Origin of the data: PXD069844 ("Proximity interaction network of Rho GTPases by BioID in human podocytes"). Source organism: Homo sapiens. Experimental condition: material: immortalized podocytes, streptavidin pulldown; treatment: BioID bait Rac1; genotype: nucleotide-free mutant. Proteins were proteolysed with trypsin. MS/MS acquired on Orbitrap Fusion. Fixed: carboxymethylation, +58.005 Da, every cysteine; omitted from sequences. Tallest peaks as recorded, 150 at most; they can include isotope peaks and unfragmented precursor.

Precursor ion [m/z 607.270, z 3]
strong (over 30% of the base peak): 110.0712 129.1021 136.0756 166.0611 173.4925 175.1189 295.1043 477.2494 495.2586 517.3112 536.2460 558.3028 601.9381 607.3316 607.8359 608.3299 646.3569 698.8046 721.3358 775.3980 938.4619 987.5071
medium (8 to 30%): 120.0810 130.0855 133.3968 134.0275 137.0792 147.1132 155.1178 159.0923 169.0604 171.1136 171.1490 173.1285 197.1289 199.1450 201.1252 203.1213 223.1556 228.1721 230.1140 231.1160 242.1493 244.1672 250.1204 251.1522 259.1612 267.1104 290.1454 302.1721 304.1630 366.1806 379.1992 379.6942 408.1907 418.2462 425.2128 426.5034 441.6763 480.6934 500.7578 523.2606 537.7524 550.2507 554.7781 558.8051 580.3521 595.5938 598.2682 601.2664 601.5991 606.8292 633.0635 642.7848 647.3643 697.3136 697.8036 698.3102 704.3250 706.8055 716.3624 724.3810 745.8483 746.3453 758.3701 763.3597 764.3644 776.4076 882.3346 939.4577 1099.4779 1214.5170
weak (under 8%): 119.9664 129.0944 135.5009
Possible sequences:
- (fo)-HELQANCYEEVKDR, probability 85%
- other, probability 15%
Bond coverage: 12 of 13
From protein: Cofilin-1 (CFL1, P23528)
Location: 133-146
Observed mass: 1818.788 Da
Residues the ladder does not order: A5-N6
Fragment annotation: y6 775.40, immonium Y 136.08, b2 295.10, immonium H 110.07, y1 175.12, y5 646.36, b1 166.06, y7 938.46, y4 517.31, b6 721.34, prec-H2O^3+ 2nd isotope 601.94, b4 536.25, y3 418.25, y6 isotope 776.41, b3 408.19, y11-NH3^2+ 698.31, y8^2+ 550.25, y8 1099.48, prec-H2O^3+ isotope 601.60, a2 267.11, y10^2+ 642.78, prec-H2O^3+ 601.27, y2 290.15, b7^2+ 441.68, y7 isotope 939.46, y12^2+ 763.36, b7 882.33, y4^2+ 259.16, y9-H2O^2+ 598.27, y5 isotope 647.36, y6-NH3^2+ 379.69, y11^2+ 706.81, internal-VK 228.17, y11-H2O^2+ 697.80, y6-NH3 758.37, internal-LQ 242.15, immonium Y isotope 137.08, y6-H2O^2+ 379.20